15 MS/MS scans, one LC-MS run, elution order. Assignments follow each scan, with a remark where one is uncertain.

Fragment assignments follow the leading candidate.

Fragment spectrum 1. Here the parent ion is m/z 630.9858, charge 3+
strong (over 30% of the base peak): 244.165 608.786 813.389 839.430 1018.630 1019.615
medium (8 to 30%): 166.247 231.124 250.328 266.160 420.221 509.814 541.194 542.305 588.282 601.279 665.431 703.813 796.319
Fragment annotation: 542.305 y6, 839.430 y9 +PAE, 420.221 y9++, 813.389 y17++, 588.282 y18+++ +H, 266.160 b2 +KH, 796.319 b8
Candidates, best first:
1. KHEDGGGDKKPAEPAGAAR [toss-up]
Observed mass: 1889.936 Da

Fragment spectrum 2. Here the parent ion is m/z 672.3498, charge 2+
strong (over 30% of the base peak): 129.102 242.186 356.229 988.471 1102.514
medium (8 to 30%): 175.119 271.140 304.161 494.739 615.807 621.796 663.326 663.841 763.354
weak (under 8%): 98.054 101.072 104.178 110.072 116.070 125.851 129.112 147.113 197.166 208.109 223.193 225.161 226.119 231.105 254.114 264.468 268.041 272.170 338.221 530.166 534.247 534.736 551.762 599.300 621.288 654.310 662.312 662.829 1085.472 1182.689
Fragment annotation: 175.119 y1 +R, 304.161 y2 +E, 534.247 y4 +TE, 662.312 y5 +Q, 763.354 y6 +T, 988.471 y8 +PQ, 494.739 y8++, 1102.514 y9 +N, 551.762 y9++, 615.807 y10++ +K, 242.186 b2 +LK, 356.229 b3 +N, 225.161 b2-NH3, 338.221 b3-H2O, 663.841 precursor-NH3++, 226.119 internal PQ, 101.072 Q immonium
Candidates, best first:
1. LKNPQTQTEER [near certain]
Source protein: E3 ubiquitin-protein ligase RNF213 (RNF213, Q63HN8)
Observed mass: 1342.685 Da

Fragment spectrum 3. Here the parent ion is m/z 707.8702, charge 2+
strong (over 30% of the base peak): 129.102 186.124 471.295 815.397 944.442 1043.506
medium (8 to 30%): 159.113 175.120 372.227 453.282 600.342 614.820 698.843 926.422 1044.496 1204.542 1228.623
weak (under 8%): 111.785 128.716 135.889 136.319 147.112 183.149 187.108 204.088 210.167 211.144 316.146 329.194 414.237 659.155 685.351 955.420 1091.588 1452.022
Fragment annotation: 175.120 y1 +R, 329.194 y3 +PG, 815.397 y8, 944.442 y9 +E, 1043.506 y10 +V, 1228.623 y12 +GK, 614.820 y12++, 187.108 b2 +SV, 372.227 b4 +GK, 471.295 b5 +V, 600.342 b6 +E, 926.422 y9-H2O, 453.282 b5-H2O, 159.113 a2, 186.124 internal GK, 414.237 internal GKVE
Candidates, best first:
1. SVGKVEPSSQSPGR [very likely]
Observed mass: 1413.726 Da

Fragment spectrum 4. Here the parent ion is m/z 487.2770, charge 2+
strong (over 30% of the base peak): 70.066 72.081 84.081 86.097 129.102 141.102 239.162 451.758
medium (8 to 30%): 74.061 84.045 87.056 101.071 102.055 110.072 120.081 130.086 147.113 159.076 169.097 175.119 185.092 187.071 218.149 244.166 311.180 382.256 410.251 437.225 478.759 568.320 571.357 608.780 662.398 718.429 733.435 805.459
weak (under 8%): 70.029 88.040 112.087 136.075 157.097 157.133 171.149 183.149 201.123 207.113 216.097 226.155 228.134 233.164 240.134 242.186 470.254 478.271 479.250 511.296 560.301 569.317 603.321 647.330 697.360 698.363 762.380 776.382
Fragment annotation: 147.113 y1 +K, 244.166 y2 +P, 571.357 y5 +AQK, 718.429 y6 +F, 805.459 y7 +S, 451.758 y8++ +P, 169.097 b2 +AP, 129.102 y1-H2O, 130.086 y1-NH3, 226.155 y2-H2O, 141.102 a2, 228.134 a3, 478.271 precursor-H2O++, 478.759 precursor-NH3++, 70.066 P immonium, 84.045 Q-NH3 immonium, 84.081 K-NH3 immonium, 101.071 Q immonium, 120.081 F immonium
Candidates, best first:
1. APSFAQKPK [near certain]
Source protein: Cyclin-G-associated kinase (GAK, O14976)
Observed mass: 972.539 Da
Likely interfering peptide: RPGVTGENSNEVAK (3+, m/z 486.58): 218.149 y2, 311.180 b3, 410.251 b4, 511.296 b5, 560.301 y5, 568.320 b6, 697.360 b7

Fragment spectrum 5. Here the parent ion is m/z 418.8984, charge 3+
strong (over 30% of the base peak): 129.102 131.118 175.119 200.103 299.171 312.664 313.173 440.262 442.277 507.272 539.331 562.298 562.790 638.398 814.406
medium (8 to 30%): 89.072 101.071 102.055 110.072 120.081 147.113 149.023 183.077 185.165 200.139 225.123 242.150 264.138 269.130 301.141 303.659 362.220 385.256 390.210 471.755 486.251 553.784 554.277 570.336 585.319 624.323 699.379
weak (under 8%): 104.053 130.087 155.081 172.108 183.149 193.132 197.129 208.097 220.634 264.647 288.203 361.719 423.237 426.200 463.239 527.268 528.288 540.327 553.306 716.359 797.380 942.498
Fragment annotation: 175.119 y1 +R, 288.203 y2 +I, 385.256 y3 +P, 193.132 y3++, 442.277 y4 +G, 570.336 y5 +Q, 699.379 y6 +E, 814.406 y7 +D, 942.498 y8 +K, 471.755 y8++, 507.272 y9++ +A, 242.150 b2 +LQ, 553.306 y5-NH3, 797.380 y7-NH3, 463.239 y8-NH3++, 562.298 y10-H2O++, 562.790 y10-NH3++, 225.123 b2-NH3, 101.071 Q immonium, 102.055 E immonium
Candidates, best first:
1. LQAKDEQGPIR [near certain]
Source protein: N-terminal kinase-like protein (SCYL1, Q96KG9)
Observed mass: 1253.673 Da

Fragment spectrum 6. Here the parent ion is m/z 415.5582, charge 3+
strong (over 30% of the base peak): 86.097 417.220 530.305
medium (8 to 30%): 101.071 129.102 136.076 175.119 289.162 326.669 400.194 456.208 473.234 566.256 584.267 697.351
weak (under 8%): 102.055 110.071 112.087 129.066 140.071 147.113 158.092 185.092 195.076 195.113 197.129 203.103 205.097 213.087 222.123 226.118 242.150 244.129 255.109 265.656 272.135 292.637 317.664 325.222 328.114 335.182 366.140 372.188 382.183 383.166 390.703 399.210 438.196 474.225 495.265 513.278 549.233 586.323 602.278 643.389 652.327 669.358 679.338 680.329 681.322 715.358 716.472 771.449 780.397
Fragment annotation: 175.119 y1 +R, 289.162 y2 +N, 417.220 y3 +Q, 530.305 y4 +L, 265.656 y4++, 643.389 y5 +I, 771.449 y6 +Q, 602.278 b5, 715.358 b6 +I, 158.092 y1-NH3, 272.135 y2-NH3, 399.210 y3-H2O, 400.194 y3-NH3, 513.278 y4-NH3, 213.087 b2-H2O, 328.114 b3-H2O, 456.208 b4-H2O, 584.267 b5-H2O, 292.637 b5-H2O++, 697.351 b6-H2O, 102.055 a1, 203.103 a2, 242.150 internal QI, 244.129 internal DK, 372.188 internal DKQ, 473.234 internal TDKQ, 86.097 L/I immonium, 101.071 Q immonium, 112.087 R-NH3 immonium
Candidates, best first:
1. ETDKQILQNR [near certain]
Observed mass: 1243.653 Da

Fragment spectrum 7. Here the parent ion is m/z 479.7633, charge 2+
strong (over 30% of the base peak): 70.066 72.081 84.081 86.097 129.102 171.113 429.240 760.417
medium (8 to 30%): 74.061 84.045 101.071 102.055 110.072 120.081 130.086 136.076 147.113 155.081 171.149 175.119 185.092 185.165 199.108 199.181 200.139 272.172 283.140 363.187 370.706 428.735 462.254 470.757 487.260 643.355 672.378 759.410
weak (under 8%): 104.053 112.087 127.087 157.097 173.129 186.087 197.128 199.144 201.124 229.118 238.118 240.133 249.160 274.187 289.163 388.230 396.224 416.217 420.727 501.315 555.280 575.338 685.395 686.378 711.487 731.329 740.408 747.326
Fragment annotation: 147.113 y1 +K, 363.187 y3 +SE, 462.254 y4 +V, 575.338 y5 +I, 760.417 y7 +GQ, 429.240 y8++ +P, 199.108 b2 +TP, 129.102 y1-H2O, 130.086 y1-NH3, 685.395 y6-H2O, 686.378 y6-NH3, 420.727 y8-NH3++, 238.118 b3-H2O, 74.061 a1, 171.113 a2, 470.757 precursor-H2O++, 127.087 internal PG-CO, 155.081 internal PG, 186.087 internal GQ, 283.140 internal PGQ, 396.224 internal PGQI, 70.066 P immonium, 72.081 V immonium, 84.045 E-H2O immonium, 84.081 K-NH3 immonium, 86.097 L/I immonium, 101.071 Q immonium, 102.055 E immonium
Candidates, best first:
1. TPGQIVSEK [near certain]
Source protein: Glutamyl-tRNA(Gln) amidotransferase subunit B, mitochondrial (GATB, O75879)
Observed mass: 957.512 Da

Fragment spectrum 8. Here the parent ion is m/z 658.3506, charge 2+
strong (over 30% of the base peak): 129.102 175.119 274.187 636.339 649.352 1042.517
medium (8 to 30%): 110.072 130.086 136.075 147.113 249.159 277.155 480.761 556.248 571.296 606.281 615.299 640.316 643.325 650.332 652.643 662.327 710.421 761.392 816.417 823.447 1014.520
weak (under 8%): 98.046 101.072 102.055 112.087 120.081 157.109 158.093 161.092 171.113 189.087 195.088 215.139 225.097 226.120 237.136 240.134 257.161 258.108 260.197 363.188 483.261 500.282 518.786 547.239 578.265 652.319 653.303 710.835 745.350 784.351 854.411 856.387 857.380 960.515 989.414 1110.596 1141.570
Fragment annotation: 175.119 y1 +R, 274.187 y2 +V, 500.282 y4 +PE, 710.421 y6 +PL, 189.087 b2 +TS, 606.281 b6, 816.417 b8 +PL, 1042.517 b10 +PE, 1141.570 b11 +V, 571.296 b11++, 157.109 y1-H2O, 158.093 y1-NH3, 257.161 y2-NH3, 483.261 y4-NH3, 1110.596 y10-NH3, 258.108 b3-H2O, 161.092 a2, 1014.520 a10, 649.352 precursor-H2O++, 102.055 E immonium, 112.087 R-NH3 immonium
Candidates, best first:
1. TSSSSRPLPEVR [very likely]
Source protein: SH3 and PX domain-containing protein 2B (SH3PXD2B, A1X283)
Observed mass: 1314.687 Da

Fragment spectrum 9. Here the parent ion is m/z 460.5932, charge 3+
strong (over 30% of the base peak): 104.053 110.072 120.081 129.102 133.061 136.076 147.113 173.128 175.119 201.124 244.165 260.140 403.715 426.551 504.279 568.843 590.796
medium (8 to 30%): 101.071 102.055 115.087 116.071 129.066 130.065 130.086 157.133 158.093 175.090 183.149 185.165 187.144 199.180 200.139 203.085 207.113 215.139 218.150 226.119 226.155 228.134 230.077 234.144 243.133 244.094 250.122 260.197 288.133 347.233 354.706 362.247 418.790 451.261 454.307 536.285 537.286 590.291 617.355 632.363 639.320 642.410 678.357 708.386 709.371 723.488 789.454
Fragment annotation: 147.113 y1 +K, 244.165 y2 +P, 454.307 y4 +PL, 723.488 y6 +IR, 362.247 y6++, 418.790 y7++ +I, 568.843 y10++ +DNA, 244.094 b2 +DQ, 129.102 y1-H2O, 130.086 y1-NH3, 226.155 y2-H2O, 101.071 Q immonium
Candidates, best first:
1. DQDNAIIRPLPK [near certain]
Source protein: DnaJ homolog subfamily C member 13 (DNAJC13, O75165)
Observed mass: 1378.758 Da

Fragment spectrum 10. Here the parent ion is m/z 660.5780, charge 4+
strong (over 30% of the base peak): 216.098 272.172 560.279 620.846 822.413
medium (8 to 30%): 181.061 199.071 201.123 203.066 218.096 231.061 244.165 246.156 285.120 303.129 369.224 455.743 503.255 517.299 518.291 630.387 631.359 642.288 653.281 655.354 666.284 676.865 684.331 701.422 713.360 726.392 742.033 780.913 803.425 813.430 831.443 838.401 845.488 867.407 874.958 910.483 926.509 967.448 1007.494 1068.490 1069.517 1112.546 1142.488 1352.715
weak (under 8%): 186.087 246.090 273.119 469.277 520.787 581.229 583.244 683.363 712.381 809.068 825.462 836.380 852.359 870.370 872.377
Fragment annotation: 518.291 y6, 655.354 y7 +H, 726.392 y8 +A, 825.462 y9 +V, 926.509 y10 +T, 1352.715 y14, 676.865 y14++, 712.381 y15++ +A, 780.913 y16++ +H, 1112.546 y23++, 742.033 y23+++, 216.098 b2 +SQ, 303.129 b3 +S, 199.071 b2-NH3, 285.120 b3-H2O
Candidates, best first:
1. SQSLSSTDSSVHAPSEITVAHGSGLGK [very likely]
Source protein: Phosphatidylinositide phosphatase SAC2 (INPP5F, Q9Y2H2)
Observed mass: 2638.283 Da

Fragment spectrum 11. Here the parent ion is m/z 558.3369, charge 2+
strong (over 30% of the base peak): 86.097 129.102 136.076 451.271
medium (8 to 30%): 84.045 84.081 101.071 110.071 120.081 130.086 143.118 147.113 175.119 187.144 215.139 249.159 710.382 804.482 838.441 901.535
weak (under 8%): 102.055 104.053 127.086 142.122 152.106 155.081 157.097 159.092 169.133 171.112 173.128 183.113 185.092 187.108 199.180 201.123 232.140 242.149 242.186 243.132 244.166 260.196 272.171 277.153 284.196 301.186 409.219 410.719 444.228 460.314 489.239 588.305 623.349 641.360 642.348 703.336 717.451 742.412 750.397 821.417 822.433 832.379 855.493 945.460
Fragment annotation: 147.113 y1 +K, 260.196 y2 +I, 460.314 y4 +SL, 717.451 y7 +GSI, 804.482 y8 +S, 901.535 y9 +P, 451.271 y9++, 215.139 b2 +LT, 129.102 y1-H2O, 130.086 y1-NH3, 242.186 y2-H2O, 187.144 a2, 284.196 a3, 84.081 K-NH3 immonium, 86.097 L/I immonium
Candidates, best first:
1. LTPSGSISLIK [near certain]
Source protein: Inositol hexakisphosphate and diphosphoinositol-pentakisphosphate kinase 2 (PPIP5K2, O43314)
Observed mass: 1114.659 Da

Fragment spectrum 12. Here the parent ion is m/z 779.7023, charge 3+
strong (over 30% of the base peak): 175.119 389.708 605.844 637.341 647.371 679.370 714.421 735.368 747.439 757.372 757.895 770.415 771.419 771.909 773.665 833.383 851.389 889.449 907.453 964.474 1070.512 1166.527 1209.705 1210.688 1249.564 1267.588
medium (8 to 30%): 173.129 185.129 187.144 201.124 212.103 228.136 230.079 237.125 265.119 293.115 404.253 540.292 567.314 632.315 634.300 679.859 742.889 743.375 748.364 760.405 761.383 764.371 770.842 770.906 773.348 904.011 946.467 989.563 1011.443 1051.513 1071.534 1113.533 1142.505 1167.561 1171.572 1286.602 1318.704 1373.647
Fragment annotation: 404.253 y4, 567.314 y5 +Y, 389.708 y7++ +PN, 907.453 y8 +E, 1070.512 y9 +Y, 1171.572 y10 +T, 1286.602 y11 +D, 1373.647 y12 +S, 764.371 b7, 851.389 b8 +S, 964.474 b9 +L, 1051.513 b10 +S, 1166.527 b11 +D, 1267.588 b12 +T, 634.300 b12++, 760.405 y7-H2O, 761.383 y7-NH3, 889.449 y8-H2O, 833.383 b8-H2O, 946.467 b9-H2O, 1249.564 b12-H2O
Candidates, best first:
1. KSWTSSSSLSDTYEPNYGTVK [near certain]
Source protein: Rap guanine nucleotide exchange factor 6 (RAPGEF6, Q8TEU7)
Observed mass: 2336.085 Da

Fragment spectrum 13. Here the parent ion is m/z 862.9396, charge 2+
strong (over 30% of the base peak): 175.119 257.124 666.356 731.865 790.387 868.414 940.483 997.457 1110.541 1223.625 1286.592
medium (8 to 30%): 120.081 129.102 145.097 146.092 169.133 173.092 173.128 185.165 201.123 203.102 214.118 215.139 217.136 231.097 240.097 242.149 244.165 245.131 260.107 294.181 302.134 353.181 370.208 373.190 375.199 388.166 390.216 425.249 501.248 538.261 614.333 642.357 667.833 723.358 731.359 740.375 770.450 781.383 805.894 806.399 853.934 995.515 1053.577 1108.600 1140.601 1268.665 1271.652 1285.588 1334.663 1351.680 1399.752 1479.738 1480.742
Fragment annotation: 175.119 y1 +R, 375.199 y3 +AE, 538.261 y4 +Y, 666.356 y5 +K, 781.383 y6 +D, 868.414 y7 +S, 997.457 y8 +E, 1110.541 y9 +L, 1223.625 y10 +L, 1351.680 y11 +Q, 1479.738 y12 +Q, 740.375 y12++, 805.894 y13++ +M, 245.131 b2 +LM, 373.190 b3 +Q, 501.248 b4 +Q, 614.333 b5 +L, 1334.663 y11-NH3, 667.833 y11-NH3++, 731.865 y12-NH3++, 217.136 a2, 242.149 internal QL, 257.124 internal QQ, 260.107 internal MQ, 370.208 internal QQL, 388.166 internal MQQ, 806.399 y13++ isotope, 1480.742 y12 isotope
Candidates, best first:
1. LMQQLLESDKYAER picked at isotope +1 [very likely]
Observed mass: 1723.865 Da (M+1 peak)

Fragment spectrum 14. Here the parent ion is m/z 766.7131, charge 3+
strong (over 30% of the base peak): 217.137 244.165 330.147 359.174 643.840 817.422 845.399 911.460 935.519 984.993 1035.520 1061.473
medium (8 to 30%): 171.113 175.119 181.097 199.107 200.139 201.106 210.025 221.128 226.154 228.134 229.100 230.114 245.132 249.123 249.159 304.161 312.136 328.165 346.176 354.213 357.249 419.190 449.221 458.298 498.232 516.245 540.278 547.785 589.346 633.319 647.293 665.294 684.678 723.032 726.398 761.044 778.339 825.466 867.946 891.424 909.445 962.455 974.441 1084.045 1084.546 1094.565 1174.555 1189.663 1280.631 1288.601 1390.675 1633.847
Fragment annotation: 244.165 y2 +PK, 357.249 y3 +L, 458.298 y4 +T, 726.398 y6 +HM, 825.466 y7 +V, 1094.565 y10 +GPD, 547.785 y10++, 1280.631 y12 +GE, 1633.847 y16, 817.422 y16++, 867.946 y17++ +T, 911.460 y18++ +S, 984.993 y19++ +F, 1035.520 y20++ +T, 1084.045 y21++ +P, 723.032 y21+++, 229.100 b2 +MP, 330.147 b3 +T, 665.294 b6 +FST, 226.154 y2-H2O, 312.136 b3-H2O, 201.106 a2, 761.044 precursor-NH3+++, 171.113 internal PT-CO, 181.097 internal PT-H2O, 199.107 internal PT, 200.139 internal AK, 221.128 internal TF-CO, 249.123 internal TF, 328.165 internal PTF-H2O, 346.176 internal PTF, 354.213 internal PGAK, 540.278 internal PGAKGE, 1084.546 y21++ isotope
Candidates, best first:
1. MPTFSTPGAKGEGPDVHMTLPK [near certain]
Source protein: Neuroblast differentiation-associated protein AHNAK (AHNAK, Q09666)
Observed mass: 2297.117 Da

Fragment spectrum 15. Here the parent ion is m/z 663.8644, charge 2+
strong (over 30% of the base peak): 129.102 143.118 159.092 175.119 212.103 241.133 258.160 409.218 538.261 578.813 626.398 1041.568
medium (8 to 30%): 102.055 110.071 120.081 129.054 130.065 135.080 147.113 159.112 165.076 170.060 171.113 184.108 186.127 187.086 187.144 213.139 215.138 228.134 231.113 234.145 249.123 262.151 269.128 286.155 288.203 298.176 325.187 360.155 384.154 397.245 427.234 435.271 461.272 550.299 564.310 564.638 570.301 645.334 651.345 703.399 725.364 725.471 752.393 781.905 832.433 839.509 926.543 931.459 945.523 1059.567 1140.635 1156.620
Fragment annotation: 175.119 y1 +R, 288.203 y2 +I, 626.398 y5 +PQI, 725.471 y6 +V, 839.509 y7 +N, 926.543 y8 +S, 1041.568 y9 +D, 1140.635 y10 +V, 286.155 b2 +WV, 258.160 a2, 325.187 internal VPQ, 159.092 W immonium
Candidates, best first:
1. WVDSNVPQIIR [near certain]
Observed mass: 1325.714 Da
Likely interfering peptide: AVPNLEELNISK (2+, m/z 663.87): 147.113 y1, 171.113 b2, 234.145 y2, 461.272 y4, 703.399 y6, 945.523 y8, 1059.567 y9, 1156.620 y10

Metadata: Species listed for the study: Homo sapiens and Mus musculus. Digestion protease: trypsin. Mass spectrometer used: Q Exactive.